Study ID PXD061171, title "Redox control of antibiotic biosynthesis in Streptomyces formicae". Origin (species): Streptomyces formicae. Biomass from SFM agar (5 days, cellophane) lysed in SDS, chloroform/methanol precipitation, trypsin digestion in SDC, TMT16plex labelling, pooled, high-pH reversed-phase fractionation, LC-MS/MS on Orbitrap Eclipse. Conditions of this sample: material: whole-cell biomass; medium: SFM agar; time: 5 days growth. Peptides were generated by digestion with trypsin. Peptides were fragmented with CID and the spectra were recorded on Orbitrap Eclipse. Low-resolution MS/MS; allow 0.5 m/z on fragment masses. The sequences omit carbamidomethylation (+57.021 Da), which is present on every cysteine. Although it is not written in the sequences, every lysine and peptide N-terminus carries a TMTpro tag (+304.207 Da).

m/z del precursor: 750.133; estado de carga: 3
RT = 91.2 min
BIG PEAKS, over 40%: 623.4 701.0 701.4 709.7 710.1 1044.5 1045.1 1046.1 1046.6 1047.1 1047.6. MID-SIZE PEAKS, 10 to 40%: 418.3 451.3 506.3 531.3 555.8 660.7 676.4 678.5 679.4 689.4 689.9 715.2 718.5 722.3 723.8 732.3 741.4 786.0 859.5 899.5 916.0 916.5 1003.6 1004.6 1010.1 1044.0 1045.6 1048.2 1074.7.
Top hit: LLFPLDAYAGKK (confident, 99%)
Modifications: only the fixed ones; Intensity explained: 26%; Bonds covered: 7 of 11; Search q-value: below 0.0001; Species: Streptomyces formicae; Precursor neutral mass: 2247.377 Da
Annotation:
- 623.4: y6(2+)
- 786.0: y9(2+)
- 678.5: b3
- 916.0: y11(2+)
- 1003.6: b6
- 451.3: y1
- 859.5: y10(2+)
- 418.3: b1
- 899.5: b11(2+)
- 679.4: b3+i
- 506.3: y4(2+)
- 531.3: b2
- 1004.6: b6+i
- 1074.7: b7